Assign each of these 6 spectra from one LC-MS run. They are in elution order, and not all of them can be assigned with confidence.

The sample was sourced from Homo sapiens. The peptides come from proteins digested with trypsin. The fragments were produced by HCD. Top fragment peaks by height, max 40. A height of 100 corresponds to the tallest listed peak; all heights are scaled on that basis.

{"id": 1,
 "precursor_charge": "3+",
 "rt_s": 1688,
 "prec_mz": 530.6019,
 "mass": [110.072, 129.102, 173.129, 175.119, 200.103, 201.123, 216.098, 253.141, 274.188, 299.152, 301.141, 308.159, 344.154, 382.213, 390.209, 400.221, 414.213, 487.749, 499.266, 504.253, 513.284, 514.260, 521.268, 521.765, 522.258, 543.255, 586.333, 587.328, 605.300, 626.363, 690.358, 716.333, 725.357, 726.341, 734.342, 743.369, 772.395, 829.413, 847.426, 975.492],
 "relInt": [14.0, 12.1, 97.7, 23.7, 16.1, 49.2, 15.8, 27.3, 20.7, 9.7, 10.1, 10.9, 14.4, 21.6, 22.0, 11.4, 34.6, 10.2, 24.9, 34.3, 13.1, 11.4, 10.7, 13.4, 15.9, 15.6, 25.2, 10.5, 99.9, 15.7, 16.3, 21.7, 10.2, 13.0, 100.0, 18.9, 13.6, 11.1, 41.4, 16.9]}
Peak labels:
| m/z | ion |
|---|---|
| 175.119 | y1 |
| 390.209 | y3 |
| 504.253 | y4 |
| 605.300 | y5 |
| 734.342 | y6 |
| 847.426 | y7 |
| 975.492 | y8 |
| 201.123 | b2 |
| 400.221 | b4 |
| 743.369 | b7 |
| 716.333 | y6-H2O |
| 829.413 | y7-H2O |
| 382.213 | b4-H2O |
| 725.357 | b7-H2O |
| 726.341 | b7-NH3 |
| 173.129 | a2 |
| 200.103 | internal AQ |
| 216.098 | internal QS |
| 344.154 | internal QSQ |
Proposed peptide: TVAQSQQLETNSQR (secure)

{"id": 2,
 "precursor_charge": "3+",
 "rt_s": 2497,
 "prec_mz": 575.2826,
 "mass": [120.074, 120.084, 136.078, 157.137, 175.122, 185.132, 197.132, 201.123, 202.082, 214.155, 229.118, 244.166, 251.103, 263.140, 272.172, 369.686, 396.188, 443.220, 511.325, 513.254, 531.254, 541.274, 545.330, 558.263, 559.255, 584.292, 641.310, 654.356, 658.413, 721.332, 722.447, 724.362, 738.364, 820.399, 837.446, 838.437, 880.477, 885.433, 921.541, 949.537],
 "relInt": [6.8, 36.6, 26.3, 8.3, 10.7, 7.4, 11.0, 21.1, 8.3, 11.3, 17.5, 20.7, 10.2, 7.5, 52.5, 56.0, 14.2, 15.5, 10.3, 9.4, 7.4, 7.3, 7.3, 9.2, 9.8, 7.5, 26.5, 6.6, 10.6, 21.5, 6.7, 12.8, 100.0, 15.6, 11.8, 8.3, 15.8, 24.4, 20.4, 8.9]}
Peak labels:
| m/z | ion |
|---|---|
| 175.122 | y1 |
| 513.254 | y4 |
| 584.292 | y5 |
| 641.310 | y6 |
| 738.364 | y7 |
| 369.686 | y7++ |
| 885.433 | y8 |
| 443.220 | y8++ |
| 396.188 | b5-NH3 |
| 558.263 | b6-H2O |
| 559.255 | b6-NH3 |
| 721.332 | b7-H2O |
| 820.399 | b8-H2O |
| 214.155 | a2 |
| 263.140 | internal YV |
| 136.078 | immonium Y |
Proposed peptide: QLGGGYYVFPGASHNR at M+1 (probable)

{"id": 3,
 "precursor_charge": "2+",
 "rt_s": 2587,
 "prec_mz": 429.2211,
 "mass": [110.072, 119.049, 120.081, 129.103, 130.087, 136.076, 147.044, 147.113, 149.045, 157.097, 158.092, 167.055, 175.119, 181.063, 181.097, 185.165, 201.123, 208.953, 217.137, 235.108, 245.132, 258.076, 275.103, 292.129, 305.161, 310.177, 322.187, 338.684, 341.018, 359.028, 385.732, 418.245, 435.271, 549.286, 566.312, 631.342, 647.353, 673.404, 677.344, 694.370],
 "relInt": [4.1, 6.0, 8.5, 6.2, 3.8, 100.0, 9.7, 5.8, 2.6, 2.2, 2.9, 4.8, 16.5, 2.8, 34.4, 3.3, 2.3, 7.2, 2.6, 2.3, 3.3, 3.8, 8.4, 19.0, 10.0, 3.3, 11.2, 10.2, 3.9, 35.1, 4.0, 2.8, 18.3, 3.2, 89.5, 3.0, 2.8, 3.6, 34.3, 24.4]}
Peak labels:
| m/z | ion |
|---|---|
| 175.119 | y1 |
| 322.187 | y2 |
| 435.271 | y3 |
| 566.312 | y4 |
| 694.370 | y5 |
| 292.129 | b2 |
| 158.092 | y1-NH3 |
| 305.161 | y2-NH3 |
| 418.245 | y3-NH3 |
| 549.286 | y4-NH3 |
| 677.344 | y5-NH3 |
| 275.103 | b2-NH3 |
| 217.137 | internal ML-CO |
| 245.132 | internal ML |
| 120.081 | immonium F |
| 136.076 | immonium Y |
Proposed peptide: YQMLFR (secure)

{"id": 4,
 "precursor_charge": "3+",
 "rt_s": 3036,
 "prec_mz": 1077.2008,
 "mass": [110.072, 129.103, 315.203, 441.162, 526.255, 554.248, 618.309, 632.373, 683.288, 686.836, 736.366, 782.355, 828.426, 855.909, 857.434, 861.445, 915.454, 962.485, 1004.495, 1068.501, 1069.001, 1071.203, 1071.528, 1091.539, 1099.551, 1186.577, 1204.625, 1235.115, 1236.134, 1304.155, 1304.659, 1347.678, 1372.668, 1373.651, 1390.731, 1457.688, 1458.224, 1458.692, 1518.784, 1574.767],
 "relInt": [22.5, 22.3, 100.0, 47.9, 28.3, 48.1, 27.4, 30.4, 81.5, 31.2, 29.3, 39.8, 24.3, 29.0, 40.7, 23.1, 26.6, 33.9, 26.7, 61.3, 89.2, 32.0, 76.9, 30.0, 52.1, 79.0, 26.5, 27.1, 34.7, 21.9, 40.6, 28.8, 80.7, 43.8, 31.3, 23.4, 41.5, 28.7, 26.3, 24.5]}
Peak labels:
| m/z | ion |
|---|---|
| 315.203 | y3 |
| 618.309 | y6 |
| 1004.495 | y9 |
| 1091.539 | y10 |
| 1204.625 | y11 |
| 1390.731 | y13 |
| 1518.784 | y14 |
| 828.426 | y15++ |
| 1235.115 | y23++ |
| 855.909 | b16++ |
| 1457.688 | b27++ |
| 129.103 | y1-H2O |
| 1071.203 | precursor-NH3+++ |
| 110.072 | immonium H |
| 1071.528 | precursor-NH3+++ isotope |
Proposed peptide: SSTFLSHSISNQANVHQSVISSWLSTDPAK at M+1 (uncertain); or SSTFLSHSISN[Deamidated]QANVHQSVISSWLSTDPAK (outside chance); or SSTFLSHSISNQAN[Deamidated]VHQSVISSWLSTDPAK (outside chance); or SSTFLSHSISNQ[Deamidated]ANVHQSVISSWLSTDPAK (outside chance)

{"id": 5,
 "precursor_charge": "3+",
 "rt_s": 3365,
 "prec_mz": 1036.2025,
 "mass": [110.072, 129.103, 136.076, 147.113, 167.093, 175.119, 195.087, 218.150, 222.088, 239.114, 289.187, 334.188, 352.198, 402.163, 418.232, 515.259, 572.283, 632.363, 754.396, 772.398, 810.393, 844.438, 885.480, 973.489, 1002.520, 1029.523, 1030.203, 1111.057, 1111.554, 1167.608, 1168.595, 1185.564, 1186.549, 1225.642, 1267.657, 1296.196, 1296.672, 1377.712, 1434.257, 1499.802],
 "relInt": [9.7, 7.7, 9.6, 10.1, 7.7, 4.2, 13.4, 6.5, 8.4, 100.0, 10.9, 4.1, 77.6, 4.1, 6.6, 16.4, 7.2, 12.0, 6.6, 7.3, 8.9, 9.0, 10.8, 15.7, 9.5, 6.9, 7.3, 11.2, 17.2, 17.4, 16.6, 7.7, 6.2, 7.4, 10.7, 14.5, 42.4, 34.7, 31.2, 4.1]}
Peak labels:
| m/z | ion |
|---|---|
| 147.113 | y1 |
| 218.150 | y2 |
| 289.187 | y3 |
| 418.232 | y4 |
| 632.363 | y6 |
| 844.438 | y8 |
| 973.489 | y9 |
| 1185.564 | y11 |
| 1029.523 | y18++ |
| 1111.057 | y19++ |
| 1167.608 | y20++ |
| 1267.657 | y22++ |
| 1296.196 | y23++ |
| 1377.712 | y24++ |
| 1434.257 | y25++ |
| 239.114 | b2 |
| 352.198 | b3 |
| 515.259 | b4 |
| 572.283 | b5 |
| 772.398 | b7 |
| 885.480 | b8 |
| 129.103 | y1-H2O |
| 334.188 | b3-H2O |
| 754.396 | b7-H2O |
| 1030.203 | precursor-NH3+++ |
| 110.072 | immonium H |
| 136.076 | immonium Y |
| 1111.554 | y19++ isotope |
Proposed peptide: THLYGSLLYYLQIAQRPDEPDTLEAAK at M+1 (probable)

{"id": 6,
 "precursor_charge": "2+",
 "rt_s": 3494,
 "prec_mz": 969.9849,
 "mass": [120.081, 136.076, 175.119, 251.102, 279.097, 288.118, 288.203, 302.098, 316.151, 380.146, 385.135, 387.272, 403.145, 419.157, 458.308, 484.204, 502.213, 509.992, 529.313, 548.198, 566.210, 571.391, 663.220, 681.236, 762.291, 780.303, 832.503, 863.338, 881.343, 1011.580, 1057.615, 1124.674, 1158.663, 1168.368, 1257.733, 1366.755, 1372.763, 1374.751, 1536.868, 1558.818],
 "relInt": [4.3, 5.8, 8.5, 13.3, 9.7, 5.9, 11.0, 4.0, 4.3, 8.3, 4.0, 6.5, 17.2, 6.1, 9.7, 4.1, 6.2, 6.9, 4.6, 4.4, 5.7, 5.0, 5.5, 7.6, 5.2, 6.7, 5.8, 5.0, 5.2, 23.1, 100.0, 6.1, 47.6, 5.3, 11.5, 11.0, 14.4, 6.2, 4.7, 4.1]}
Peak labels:
| m/z | ion |
|---|---|
| 175.119 | y1 |
| 288.203 | y2 |
| 387.272 | y3 |
| 458.308 | y4 |
| 571.391 | y5 |
| 832.503 | y7 |
| 1057.615 | y9 |
| 529.313 | y9++ |
| 1158.663 | y10 |
| 1257.733 | y11 |
| 1372.763 | y12 |
| 1558.818 | y14 |
| 279.097 | b2 |
| 380.146 | b3 |
| 566.210 | b5 |
| 681.236 | b6 |
| 780.303 | b7 |
| 881.343 | b8 |
| 419.157 | b4-H2O |
| 548.198 | b5-H2O |
| 663.220 | b6-H2O |
| 762.291 | b7-H2O |
| 863.338 | b8-H2O |
| 251.102 | a2 |
| 288.118 | internal TGE |
| 302.098 | internal GED |
| 316.151 | internal DVT |
| 403.145 | internal TGED |
| 120.081 | immonium F |
| 136.076 | immonium Y |
Proposed peptide: DYTGEDVTPQNFLAVLR at M+1 (probable)